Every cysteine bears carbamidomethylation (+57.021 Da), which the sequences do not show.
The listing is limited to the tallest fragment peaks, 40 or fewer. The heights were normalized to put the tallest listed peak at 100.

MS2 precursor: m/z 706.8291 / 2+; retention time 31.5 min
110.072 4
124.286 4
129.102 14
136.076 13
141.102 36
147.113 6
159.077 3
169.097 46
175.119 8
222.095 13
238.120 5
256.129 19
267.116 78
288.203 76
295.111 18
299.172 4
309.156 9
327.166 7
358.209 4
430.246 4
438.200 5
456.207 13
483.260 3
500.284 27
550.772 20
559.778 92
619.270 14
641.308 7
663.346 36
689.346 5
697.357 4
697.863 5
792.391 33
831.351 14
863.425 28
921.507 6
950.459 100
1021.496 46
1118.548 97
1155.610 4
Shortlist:
* MYPASAEYPDLR - 99%
Monoisotopic mass: 1411.6442 Da; Intensity explained: 89%; Backbone bonds with an ion: 10 of 11; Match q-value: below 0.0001
Labelled peaks: {"Imm-Y": 136.076, "int PA-CO": 141.102, "int AS": 159.077, "int PA": 169.097, "y1": 175.119, "int PAS-H2O": 238.120, "int PAS": 256.129, "a2": 267.116, "y2": 288.203, "b2": 295.111, "int PASA": 327.166, "int PASAE": 456.207, "y4-NH3": 483.260, "y4": 500.284, "y10-H2O^2": 550.772, "y10^2": 559.778, "int PASAEY": 619.270, "y11^2": 641.308, "y5": 663.346, "y6": 792.391, "y7": 863.425, "y8": 950.459, "y9": 1021.496, "y10": 1118.548}

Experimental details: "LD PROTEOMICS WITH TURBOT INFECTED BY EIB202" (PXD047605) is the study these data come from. Organism(s): Scophthalmus maximus. Sample conditions: material: liver lipid droplets; time: 48 hours post-injection; treatment: PBS injection (control). Protease: trypsin. These are HCD spectra acquired on Q Exactive HF.